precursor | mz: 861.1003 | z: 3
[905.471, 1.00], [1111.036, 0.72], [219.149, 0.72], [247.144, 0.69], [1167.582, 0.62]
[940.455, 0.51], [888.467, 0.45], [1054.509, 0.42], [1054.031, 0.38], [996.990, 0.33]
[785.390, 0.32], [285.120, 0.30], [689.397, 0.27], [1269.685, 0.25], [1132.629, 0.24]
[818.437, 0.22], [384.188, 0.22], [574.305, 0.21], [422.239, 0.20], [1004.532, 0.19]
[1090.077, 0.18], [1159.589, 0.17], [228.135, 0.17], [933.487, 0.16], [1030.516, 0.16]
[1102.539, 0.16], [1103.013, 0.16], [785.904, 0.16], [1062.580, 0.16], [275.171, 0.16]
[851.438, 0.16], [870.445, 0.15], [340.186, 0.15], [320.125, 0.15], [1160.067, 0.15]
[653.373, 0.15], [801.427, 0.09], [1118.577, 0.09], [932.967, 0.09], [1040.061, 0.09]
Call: VFLNNLC[Carbamidomethyl]PRPEIDNIFSEFGAK with an M+1 precursor [high]
Modifications: carbamidomethylation on C7
Chemical formula: C117H178N30O34S
Intensity explained: 49%
Cleavages seen: 8 of 21
Protein's organism: Homo sapiens
Marked peaks: 219.149 is a2, 228.135 is internal LN, 247.144 is b2, 275.171 is y3, 340.186 is internal PEI, 384.188 is y7-H2O 2+, 422.239 is y4, 785.390 is y7, 851.438 is y15-H2O 2+, 940.455 is y16 2+, 996.990 is y17 2+, 1054.031 is y18 2+, 1102.539 is y19-NH3 2+, 1111.036 is y19 2+, 1167.582 is y20 2+

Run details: This sample is of Homo sapiens origin. Recorded for this sample: run type: fraction series; strain: Hep3B; material: cells; health: hepatocellular carcinoma; method: Q Exactive, data-dependent LC-MS/MS; fraction: fraction 17. The fragmentation method was HCD.